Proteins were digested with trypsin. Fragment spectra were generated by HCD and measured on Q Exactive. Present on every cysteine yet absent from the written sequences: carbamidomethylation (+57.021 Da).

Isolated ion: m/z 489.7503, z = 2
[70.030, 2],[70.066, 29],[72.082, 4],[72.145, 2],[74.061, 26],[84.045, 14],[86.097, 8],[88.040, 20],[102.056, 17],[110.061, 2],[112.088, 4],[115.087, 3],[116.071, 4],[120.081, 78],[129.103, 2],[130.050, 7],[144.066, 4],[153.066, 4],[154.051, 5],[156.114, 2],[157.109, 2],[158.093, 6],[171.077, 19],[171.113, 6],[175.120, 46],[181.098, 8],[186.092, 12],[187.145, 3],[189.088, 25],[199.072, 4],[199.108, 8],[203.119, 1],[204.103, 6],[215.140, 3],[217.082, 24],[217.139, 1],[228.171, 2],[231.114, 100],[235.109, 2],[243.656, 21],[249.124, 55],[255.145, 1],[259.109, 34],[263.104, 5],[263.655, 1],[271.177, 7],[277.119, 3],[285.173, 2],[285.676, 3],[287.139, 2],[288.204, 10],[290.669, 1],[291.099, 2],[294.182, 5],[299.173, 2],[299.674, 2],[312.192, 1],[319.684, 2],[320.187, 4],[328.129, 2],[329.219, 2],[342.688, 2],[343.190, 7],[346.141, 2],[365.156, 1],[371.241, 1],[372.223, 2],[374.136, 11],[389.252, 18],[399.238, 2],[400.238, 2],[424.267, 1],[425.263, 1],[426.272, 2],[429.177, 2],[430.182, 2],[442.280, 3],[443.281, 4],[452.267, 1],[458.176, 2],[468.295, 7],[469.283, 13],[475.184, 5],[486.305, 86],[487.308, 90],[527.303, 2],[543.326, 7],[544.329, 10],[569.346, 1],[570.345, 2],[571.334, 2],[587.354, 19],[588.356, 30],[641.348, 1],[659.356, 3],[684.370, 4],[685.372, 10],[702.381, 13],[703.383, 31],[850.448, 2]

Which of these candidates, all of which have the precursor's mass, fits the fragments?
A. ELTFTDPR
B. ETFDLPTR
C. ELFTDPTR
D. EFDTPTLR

The peptide is EFDTPTLR (D). Matched b and y ion counts: 1 for A, 3 for B, 1 for C and 9 for D.

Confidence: 99%
Ions assigned: imm(P) at 70.07, imm(T) at 74.06, imm(E-H2O) at 84.05, imm(L/I) at 86.10, imm(D) at 88.04, a1+ at 102.06, imm(R-NH3) at 112.09, imm(F) at 120.08, y1-H2O+ at 157.11, y1-NH3+ at 158.09, internal-TP-CO at 171.11, y1+ at 175.12, internal-TP-H2O at 181.10, internal-TL-CO at 187.15, internal-DT-CO at 189.09, internal-DT-H2O at 199.07, internal-TP at 199.11, internal-TL at 215.14, internal-DT at 217.08, internal-FD-CO at 235.11, y4++ at 243.66, a2+ at 249.12, b2-H2O+ at 259.11, internal-FD at 263.10, y2-NH3+ at 271.18, b2+ at 277.12, y5-H2O++ at 285.17, y2+ at 288.20, y5++ at 294.18, internal-PTL at 312.19, y6-H2O++ at 342.69, y3-H2O+ at 371.24, y3-NH3+ at 372.22, b3-H2O+ at 374.14, y3+ at 389.25, y4-H2O+ at 468.30, y4-NH3+ at 469.28, b4-H2O+ at 475.18, y4+ at 486.31, y5-H2O+ at 569.35, y5+ at 587.35, y6-H2O+ at 684.37, y6+ at 702.38